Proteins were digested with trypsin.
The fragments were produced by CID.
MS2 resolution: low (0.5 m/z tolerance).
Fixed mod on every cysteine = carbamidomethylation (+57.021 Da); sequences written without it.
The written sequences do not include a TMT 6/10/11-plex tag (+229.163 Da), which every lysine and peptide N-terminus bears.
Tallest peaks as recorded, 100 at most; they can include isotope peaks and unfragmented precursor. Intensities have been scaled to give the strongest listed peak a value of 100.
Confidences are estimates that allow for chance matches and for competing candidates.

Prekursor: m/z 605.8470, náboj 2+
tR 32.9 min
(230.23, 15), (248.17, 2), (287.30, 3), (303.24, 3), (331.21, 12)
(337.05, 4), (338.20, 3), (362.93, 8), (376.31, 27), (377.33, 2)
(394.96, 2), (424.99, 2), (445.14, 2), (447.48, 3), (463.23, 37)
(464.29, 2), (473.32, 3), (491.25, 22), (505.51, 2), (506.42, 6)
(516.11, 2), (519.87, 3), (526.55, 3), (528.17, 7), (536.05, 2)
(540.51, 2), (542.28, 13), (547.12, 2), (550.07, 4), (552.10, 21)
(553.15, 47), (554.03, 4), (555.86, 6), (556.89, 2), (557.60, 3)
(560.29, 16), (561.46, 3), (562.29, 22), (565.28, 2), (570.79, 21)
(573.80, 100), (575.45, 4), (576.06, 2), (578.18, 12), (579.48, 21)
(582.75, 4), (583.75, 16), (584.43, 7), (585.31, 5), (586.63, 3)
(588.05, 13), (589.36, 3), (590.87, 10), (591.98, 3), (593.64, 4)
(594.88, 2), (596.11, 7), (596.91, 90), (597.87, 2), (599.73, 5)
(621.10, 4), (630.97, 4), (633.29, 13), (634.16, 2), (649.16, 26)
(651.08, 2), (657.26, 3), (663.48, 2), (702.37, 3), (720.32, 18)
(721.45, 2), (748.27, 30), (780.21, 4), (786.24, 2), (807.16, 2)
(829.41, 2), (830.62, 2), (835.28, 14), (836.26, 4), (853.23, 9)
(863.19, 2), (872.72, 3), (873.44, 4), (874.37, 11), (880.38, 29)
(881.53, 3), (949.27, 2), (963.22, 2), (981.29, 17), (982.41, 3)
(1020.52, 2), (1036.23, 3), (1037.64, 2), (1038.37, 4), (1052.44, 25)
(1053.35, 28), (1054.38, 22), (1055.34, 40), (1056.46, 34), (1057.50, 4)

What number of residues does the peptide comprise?
Residues: 7.

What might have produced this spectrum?
TCSAVSK
Estimated confidence: 0.99
Other possibilities: none found

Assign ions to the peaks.
376.31 y1 | 463.23 y2 | 562.29 y3 | 633.29 y4 | 720.32 y5 | 880.38 y6 | 331.21 b1 | 491.25 b2 | 578.18 b3 | 649.16 b4 | 748.27 b5 | 835.28 b6 | 702.37 y5-H2O | 560.29 b3-H2O | 596.91 precursor-H2O++ | 377.33 y1 isotope | 464.29 y2 isotope | 561.46 b3-H2O isotope | 634.16 y4 isotope | 721.45 y5 isotope | 836.26 b6 isotope | 881.53 y6 isotope

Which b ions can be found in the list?
b1, b2, b3, b4, b5 and b6.

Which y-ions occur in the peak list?
y1, y2, y3, y4, y5 and y6.

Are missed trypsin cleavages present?
Zero missed sites.